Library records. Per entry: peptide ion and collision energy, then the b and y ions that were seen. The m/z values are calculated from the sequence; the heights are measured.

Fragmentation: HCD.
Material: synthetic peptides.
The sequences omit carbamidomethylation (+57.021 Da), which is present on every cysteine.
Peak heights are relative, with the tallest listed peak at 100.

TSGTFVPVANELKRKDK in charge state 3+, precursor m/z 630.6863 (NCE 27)
* 147.113 2 "y1"
* 189.087 26 "b2"
* 246.108 4 "b3"
* 347.156 7 "b4"
* 494.225 2 "b5"
* 551.322 3 "y9(2+)"
* 593.293 3 "b6"
* 600.857 1 "y10(2+)"
* 649.383 100 "y11(2+)"
* 698.917 30 "y12(2+)"
* 772.451 36 "y13(2+)"
* 822.975 12 "y14(2+)"
* 851.486 65 "y15(2+)"
* 895.002 14 "y16(2+)"
* 1297.759 6 "y11"

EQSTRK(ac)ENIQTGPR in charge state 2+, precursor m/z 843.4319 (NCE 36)
* 175.119 6 "y1"
* 258.108 11 "b2"
* 272.172 7 "y2"
* 329.193 35 "y3"
* 430.241 30 "y4"
* 558.299 21 "y5"
* 671.365 30 "y11(2+)"
* 778.911 100 "y13(2+)"
* 785.426 43 "y7"
* 901.437 8 "b7"
* 914.469 72 "y8"
* 1015.480 30 "b8"
* 1084.575 62 "y9"
* 1128.564 24 "b9"
* 1256.623 34 "b10"
* 1357.671 9 "b11"
* 1414.692 11 "b12"

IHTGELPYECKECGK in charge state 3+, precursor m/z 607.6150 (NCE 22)
* 251.150 27 "b2"
* 352.198 5 "b3"
* 364.165 2 "y3"
* 391.170 3 "y6(2+)"
* 538.262 1 "b5"
* 585.750 8 "y9(2+)"
* 642.292 6 "y10(2+)"
* 651.346 4 "b6"
* 735.324 12 "y12(2+)"
* 781.333 2 "y6"
* 785.847 100 "y13(2+)"
* 837.866 1 "b14(2+)"
* 854.377 2 "y14(2+)"
* 910.376 3 "y7"
* 1040.505 1 "b9"
* 1170.492 4 "y9"

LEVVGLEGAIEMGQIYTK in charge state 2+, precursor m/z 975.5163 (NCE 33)
* 147.113 9 "y1"
* 243.134 100 "b2"
* 248.160 12 "y2"
* 342.202 60 "b3"
* 411.224 26 "y3"
* 441.271 4 "b4"
* 498.292 11 "b5"
* 524.308 19 "y4"
* 611.376 6 "b6"
* 652.366 6 "y5"
* 709.388 28 "y6"
* 740.419 4 "b7"
* 755.385 3 "y14(2+)"
* 840.428 26 "y7"
* 868.477 6 "b9"
* 969.471 32 "y8"
* 1082.555 23 "y9"
* 1153.592 11 "y10"
* 1210.614 41 "y11"
* 1339.656 27 "y12"
* 1452.740 8 "y13"
* 1509.762 25 "y14"
* 1608.830 5 "y15"

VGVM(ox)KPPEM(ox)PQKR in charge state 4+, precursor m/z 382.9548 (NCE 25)
* 157.097 27 "b2"
* 175.119 5 "y1"
* 256.166 2 "b3"
* 264.666 7 "y4(2+)"
* 303.214 2 "y2"
* 333.508 8 "y8(3+)"
* 338.184 8 "y5(2+)"
* 376.206 2 "y9(3+)"
* 403.201 2 "b4"
* 425.218 26 "y10(3+)"
* 431.272 2 "y3"
* 451.232 18 "y7(2+)"
* 452.233 3 "b12(3+)"
* 458.241 25 "y11(3+)"
* 477.248 100 "y12(3+)"
* 499.758 88 "y8(2+)"
* 528.325 23 "y4"
* 531.296 1 "b5"
* 563.805 30 "y9(2+)"
* 637.323 62 "y10(2+)"
* 675.361 3 "y5"
* 901.456 3 "y7"
* 998.509 10 "y8"

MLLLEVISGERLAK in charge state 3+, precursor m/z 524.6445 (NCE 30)
* 147.113 8 "y1"
* 245.132 43 "b2"
* 331.234 2 "y3"
* 358.216 11 "b3"
* 380.719 3 "y7(2+)"
* 437.261 9 "y8(2+)"
* 486.795 13 "y9(2+)"
* 551.317 34 "y10(2+)"
* 600.343 2 "b5"
* 607.859 44 "y11(2+)"
* 616.378 1 "y5"
* 664.401 100 "y12(2+)"
* 673.399 13 "y6"
* 699.411 1 "b6"
* 760.431 36 "y7"
* 873.515 31 "y8"
* 972.584 12 "y9"
* 1101.626 9 "y10"
* 1214.710 2 "y11"

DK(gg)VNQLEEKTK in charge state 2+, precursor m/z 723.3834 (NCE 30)
* 147.113 21 "y1"
* 248.160 36 "y2"
* 358.172 50 "b2"
* 376.255 27 "y3"
* 457.241 47 "b3"
* 505.298 27 "y4"
* 634.341 31 "y5"
* 665.870 39 "y10(2+)"
* 699.342 11 "b5"
* 747.425 32 "y6"
* 812.426 11 "b6"
* 875.483 21 "y7"
* 989.526 100 "y8"
* 1070.511 14 "b8"
* 1088.595 95 "y9"

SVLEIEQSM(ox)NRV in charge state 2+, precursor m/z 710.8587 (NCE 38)
* 187.108 100 "b2"
* 274.187 5 "y2"
* 300.192 40 "b3"
* 388.230 11 "y3"
* 429.234 23 "b4"
* 535.266 8 "y4"
* 622.298 24 "y5"
* 750.356 27 "y6"
* 879.399 40 "y7"
* 992.483 27 "y8"
* 1121.526 13 "y9"
* 1234.610 8 "y10"

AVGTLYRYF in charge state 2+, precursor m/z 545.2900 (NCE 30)
* 166.086 3 "y1"
* 171.113 31 "b2"
* 228.134 7 "b3"
* 329.182 3 "b4"
* 381.203 2 "y5(2+)"
* 485.251 6 "y3"
* 605.329 9 "b6"
* 648.314 27 "y4"
* 761.398 24 "y5"
* 862.446 9 "y6"
* 919.467 100 "y7"
* 1018.536 4 "y8"

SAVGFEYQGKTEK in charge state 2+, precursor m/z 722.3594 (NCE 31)
* 147.113 14 "y1"
* 159.076 39 "b2"
* 258.145 24 "b3"
* 276.155 4 "y2"
* 315.166 17 "b4"
* 377.203 16 "y3"
* 427.224 3 "y7(2+)"
* 462.235 4 "b5"
* 491.746 6 "y8(2+)"
* 505.298 4 "y4"
* 562.320 31 "y5"
* 565.280 20 "y9(2+)"
* 584.785 4 "b11(2+)"
* 591.277 7 "b6"
* 593.791 54 "y10(2+)"
* 643.325 65 "y11(2+)"
* 678.843 9 "y12(2+)"
* 690.378 24 "y6"
* 754.341 5 "b7"
* 853.441 59 "y7"
* 982.484 58 "y8"
* 1129.552 28 "y9"
* 1168.563 9 "b11"
* 1186.574 100 "y10"
* 1285.642 17 "y11"
* 1297.606 5 "b12"

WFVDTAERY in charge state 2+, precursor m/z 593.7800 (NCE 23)
* 182.081 3 "y1"
* 334.155 47 "b2"
* 338.182 4 "y2"
* 433.223 10 "b3"
* 467.225 8 "y3"
* 500.740 2 "y8(2+)"
* 503.243 5 "b8(2+)"
* 538.262 14 "y4"
* 548.250 4 "b4"
* 639.310 16 "y5"
* 649.298 1 "b5"
* 754.337 44 "y6"
* 853.405 100 "y7"
* 1000.473 22 "y8"

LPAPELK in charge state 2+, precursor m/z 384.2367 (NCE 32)
* 147.113 16 "y1"
* 211.144 9 "b2"
* 243.650 6 "y4(2+)"
* 260.197 41 "y2"
* 282.181 2 "b3"
* 327.695 50 "y6(2+)"
* 389.239 7 "y3"
* 486.292 100 "y4"
* 508.277 8 "b5"
* 557.329 36 "y5"
* 654.382 24 "y6"

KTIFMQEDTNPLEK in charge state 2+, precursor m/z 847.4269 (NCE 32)
* 147.113 23 "y1"
* 230.150 17 "b2"
* 276.155 29 "y2"
* 343.234 13 "b3"
* 389.239 4 "y3"
* 486.292 100 "y4"
* 490.302 13 "b4"
* 547.763 6 "b9(2+)"
* 600.335 13 "y5"
* 604.784 6 "b10(2+)"
* 621.343 15 "b5"
* 653.311 4 "b11(2+)"
* 701.383 27 "y6"
* 749.401 8 "b6"
* 816.410 27 "y7"
* 878.444 12 "b7"
* 945.452 29 "y8"
* 993.471 10 "b8"
* 1073.511 23 "y9"
* 1094.519 6 "b9"
* 1204.551 42 "y10"
* 1208.562 40 "b10"
* 1351.620 37 "y11"
* 1418.698 10 "b12"
* 1464.704 12 "y12"
* 1565.752 12 "y13"